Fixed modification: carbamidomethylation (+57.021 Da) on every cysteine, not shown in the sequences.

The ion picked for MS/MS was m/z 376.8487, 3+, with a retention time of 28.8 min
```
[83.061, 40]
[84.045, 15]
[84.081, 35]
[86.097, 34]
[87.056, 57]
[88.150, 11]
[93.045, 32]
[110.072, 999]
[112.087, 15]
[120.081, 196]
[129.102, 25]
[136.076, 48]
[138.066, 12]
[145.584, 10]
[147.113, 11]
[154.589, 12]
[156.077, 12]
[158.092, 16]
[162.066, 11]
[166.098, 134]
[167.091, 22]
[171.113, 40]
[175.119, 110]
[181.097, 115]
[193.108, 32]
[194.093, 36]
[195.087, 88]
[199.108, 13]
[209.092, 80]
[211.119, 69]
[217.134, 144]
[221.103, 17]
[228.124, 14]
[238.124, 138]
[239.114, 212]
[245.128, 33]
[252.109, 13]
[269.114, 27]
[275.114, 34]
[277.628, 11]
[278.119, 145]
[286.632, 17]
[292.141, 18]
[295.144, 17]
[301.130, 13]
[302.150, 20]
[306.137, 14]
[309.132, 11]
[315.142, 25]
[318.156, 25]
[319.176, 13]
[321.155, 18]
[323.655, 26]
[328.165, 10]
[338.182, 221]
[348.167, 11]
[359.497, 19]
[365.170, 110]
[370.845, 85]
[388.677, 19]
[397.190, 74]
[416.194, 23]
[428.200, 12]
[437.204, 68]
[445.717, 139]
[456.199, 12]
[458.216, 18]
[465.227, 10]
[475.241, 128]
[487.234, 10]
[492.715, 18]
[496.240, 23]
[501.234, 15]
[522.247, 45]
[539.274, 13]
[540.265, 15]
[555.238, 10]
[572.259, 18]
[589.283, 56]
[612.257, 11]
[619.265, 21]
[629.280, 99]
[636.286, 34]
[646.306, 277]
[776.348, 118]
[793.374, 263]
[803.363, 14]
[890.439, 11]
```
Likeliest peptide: HTPFGNHYR
Chance of being right: 0.99
Other contenders: none close
Modified residues: none | Chemical formula: C51H69N17O13 | Precursor mass error: -1.6 ppm | Matched intensity: 77% | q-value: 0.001 | From protein: Elongation factor Tu (tuf, D8DU25) | Location: 321-329 | Taxon: Segatella baroniae | Order not fixed by the main ion series: none
Identified fragments: y(1) = 175.119; y(2) = 338.182; y(3) = 475.241; y(3)++ = 238.124; y(4) = 589.283; y(4)++ = 295.144; y(5) = 646.306; y(5)++ = 323.655; y(6) = 793.374; y(6)++ = 397.190; y(7)++ = 445.717; y(8)++ = 496.240; b(2) = 239.114; y(1)-NH3 = 158.092; y(2)-NH3 = 321.155; y(3)-NH3 = 458.216; y(4)-NH3 = 572.259; y(4)-NH3++ = 286.632; y(5)-NH3 = 629.280; y(5)-NH3++ = 315.142; y(6)-NH3 = 776.348; y(6)-NH3++ = 388.677; y(7)-NH3++ = 437.204; y(8)-H2O++ = 487.234; b(2)-H2O = 221.103; b(3)-H2O = 318.156; b(4)-H2O = 465.227; b(5)-H2O = 522.247; b(6)-H2O = 636.286; a(2) = 211.119; parent-H2O+++ = 370.845; internal TP-CO = 171.113; internal TP-H2O = 181.097; internal TP = 199.108; internal PF-CO = 217.134; internal PF = 245.128; internal NH = 252.109; internal HY = 301.130; internal PFG = 302.150; internal GNH = 309.132; internal PFGN = 416.194; internal FGNH = 456.199; immonium N = 87.056; immonium H = 110.072; immonium R-NH3 = 112.087; immonium F = 120.081; immonium Y = 136.076

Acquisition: Sample species: Segatella baroniae B14. Sample details: strain: B14; material: cells; medium: M2-B. Digestion enzyme: trypsin. How were the spectra acquired? On Q Exactive HF, using HCD.